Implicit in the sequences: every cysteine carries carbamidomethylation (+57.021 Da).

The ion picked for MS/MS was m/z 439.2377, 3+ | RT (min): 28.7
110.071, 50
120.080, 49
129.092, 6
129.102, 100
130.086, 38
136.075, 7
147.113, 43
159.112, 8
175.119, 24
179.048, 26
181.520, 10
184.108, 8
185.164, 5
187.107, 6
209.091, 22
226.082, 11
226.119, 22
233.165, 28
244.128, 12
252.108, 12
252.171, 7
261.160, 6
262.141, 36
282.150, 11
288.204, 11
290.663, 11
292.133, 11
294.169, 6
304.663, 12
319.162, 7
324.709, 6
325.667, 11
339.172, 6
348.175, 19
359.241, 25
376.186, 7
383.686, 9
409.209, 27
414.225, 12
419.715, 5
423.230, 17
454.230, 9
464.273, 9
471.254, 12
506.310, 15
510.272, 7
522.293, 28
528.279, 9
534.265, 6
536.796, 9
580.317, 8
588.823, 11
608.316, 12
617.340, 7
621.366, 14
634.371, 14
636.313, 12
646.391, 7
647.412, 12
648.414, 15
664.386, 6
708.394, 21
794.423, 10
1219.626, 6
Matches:
  DKLNHSVLFDK (confident)
Backbone bonds with an ion: 8 of 10 | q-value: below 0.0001 | Source protein: 40S ribosomal protein S25 (RPS25, S8GAY1) | Position in protein: 87-97 | Taxon: Toxoplasma gondii | Measured neutral mass: 1314.691 Da | Residues whose order the peaks leave open: D1-K2, L3-N4
Interpreted peaks:
110.071, 50 H immonium
120.080, 49 F immonium
129.092, 6 ?
129.102, 100 y(1)-H2O
130.086, 38 y(1)-NH3
136.075, 7 ?
147.113, 43 y(1)
159.112, 8 int. SV-CO
175.119, 24 ?
179.048, 26 ?
181.520, 10 ?
184.108, 8 ?
185.164, 5 ?
187.107, 6 int. SV
209.091, 22 ?
226.082, 11 ?
226.119, 22 b(2)-H2O
233.165, 28 int. LF-CO
244.128, 12 b(2)
252.108, 12 int. NH
252.171, 7 ?
261.160, 6 int. LF
262.141, 36 y(2)
282.150, 11 ?
288.204, 11 ?
290.663, 11 ?
292.133, 11 ?
294.169, 6 ?
304.663, 12 b(5)++
319.162, 7 ?
324.709, 6 ?
325.667, 11 ?
339.172, 6 b(6)-H2O++
348.175, 19 b(6)++
359.241, 25 ?
376.186, 7 int. LFD
383.686, 9 ?
409.209, 27 y(3)
414.225, 12 y(7)-H2O++
419.715, 5 ?
423.230, 17 y(7)++
454.230, 9 b(4)-NH3
464.273, 9 ?
471.254, 12 b(4)
506.310, 15 ?
510.272, 7 ?
522.293, 28 y(4)
528.279, 9 y(9)-NH3++
534.265, 6 ?
536.796, 9 y(9)++
580.317, 8 a(5)
588.823, 11 ?
608.316, 12 b(5)
617.340, 7 ?
621.366, 14 y(5)
634.371, 14 ?
636.313, 12 ?
646.391, 7 ?
647.412, 12 ?
648.414, 15 ?
664.386, 6 ?
708.394, 21 y(6)
794.423, 10 b(7)
1219.626, 6 ?

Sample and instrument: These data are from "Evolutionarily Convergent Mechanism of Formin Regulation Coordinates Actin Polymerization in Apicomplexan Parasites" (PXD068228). The biological material was derived from Toxoplasma gondii ME49. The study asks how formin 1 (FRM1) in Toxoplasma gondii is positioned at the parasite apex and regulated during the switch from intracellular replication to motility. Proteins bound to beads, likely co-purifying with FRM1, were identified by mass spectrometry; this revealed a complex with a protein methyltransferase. Proteins were proteolysed with trypsin. The peptides were measured on Orbitrap Eclipse.